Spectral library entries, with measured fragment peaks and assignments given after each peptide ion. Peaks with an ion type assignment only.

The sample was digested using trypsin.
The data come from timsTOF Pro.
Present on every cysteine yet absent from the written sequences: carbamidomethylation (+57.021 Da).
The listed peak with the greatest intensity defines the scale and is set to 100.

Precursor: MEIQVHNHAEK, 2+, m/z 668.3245
233.095(13) [a2]
261.089(15) [b2]
347.187(10) [y3]
466.242(6) [y4-H2O]
581.272(8) [y5-NH3]
598.289(22) [y5]
601.305(13) [b5]
602.804(10) [y10++]
735.353(61) [y6]
834.416(31) [y7]
852.397(17) [b7]
944.462(14) [y8-H2O]
945.441(8) [y8-NH3]
962.476(11) [y8]
1060.485(5) [b9]
1075.546(57) [y9]
1335.639(100) [p]
Probability: 0.99

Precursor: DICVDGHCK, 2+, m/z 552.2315
307.143(6) [y2]
389.152(14) [b3]
409.184(16) [internal VDGH]
429.168(10) [y7-H2O++]
438.174(9) [y7++]
444.203(18) [y3]
501.228(18) [y4]
543.723(16) [p-NH3++]
616.248(51) [y5]
715.319(26) [y6]
875.347(100) [y7]
Probability: 0.99